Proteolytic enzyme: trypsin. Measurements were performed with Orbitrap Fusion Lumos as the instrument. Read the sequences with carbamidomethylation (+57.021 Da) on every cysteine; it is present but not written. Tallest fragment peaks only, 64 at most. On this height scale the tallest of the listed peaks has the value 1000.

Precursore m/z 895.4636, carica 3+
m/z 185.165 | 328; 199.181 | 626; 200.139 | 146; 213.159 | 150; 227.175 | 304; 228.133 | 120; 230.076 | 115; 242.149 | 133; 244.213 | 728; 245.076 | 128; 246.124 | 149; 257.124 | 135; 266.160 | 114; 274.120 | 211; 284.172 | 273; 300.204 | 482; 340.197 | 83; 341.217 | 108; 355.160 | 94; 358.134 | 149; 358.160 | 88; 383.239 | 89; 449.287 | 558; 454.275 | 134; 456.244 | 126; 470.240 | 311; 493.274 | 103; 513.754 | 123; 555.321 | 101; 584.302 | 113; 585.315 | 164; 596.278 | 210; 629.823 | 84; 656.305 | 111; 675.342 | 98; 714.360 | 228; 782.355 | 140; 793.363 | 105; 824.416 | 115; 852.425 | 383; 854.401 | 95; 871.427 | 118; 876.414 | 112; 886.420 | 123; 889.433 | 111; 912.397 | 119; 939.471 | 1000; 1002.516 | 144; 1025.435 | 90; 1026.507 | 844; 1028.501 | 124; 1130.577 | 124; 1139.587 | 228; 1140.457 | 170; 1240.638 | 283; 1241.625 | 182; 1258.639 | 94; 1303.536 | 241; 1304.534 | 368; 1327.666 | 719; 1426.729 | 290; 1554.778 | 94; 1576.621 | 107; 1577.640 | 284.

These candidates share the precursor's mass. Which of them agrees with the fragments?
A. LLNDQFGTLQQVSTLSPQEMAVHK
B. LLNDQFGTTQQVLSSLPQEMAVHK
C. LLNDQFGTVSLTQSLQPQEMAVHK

Best fit: A
Tally of matched b and y ions: 22 for A, 13 for B and 12 for C.

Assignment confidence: 0.99
Fragment assignments: 199.181: a2 | 200.139: int LN-CO | 227.175: b2 | 228.133: int LN | 230.076: int ND | 242.149: int LQ | 257.124: int QQ | 266.160: y2-H2O | 284.172: y2 | 341.217: b3 | 355.160: int PQE | 358.134: int NDQ | 383.239: y3 | 454.275: y4 | 456.244: b4 | 470.240: y8^2+ | 513.754: y9^2+ | 584.302: b5 | 585.315: y5 | 656.305: int PQEMAV | 714.360: y6 | 824.416: y7-H2O | 871.427: b8-H2O | 889.433: b8 | 939.471: y8 | 1002.516: b9 | 1026.507: y9 | 1130.577: b10 | 1139.587: y10 | 1240.638: y11 | 1241.625: b11-NH3 | 1258.639: b11 | 1327.666: y12 | 1426.729: y13 | 1554.778: y14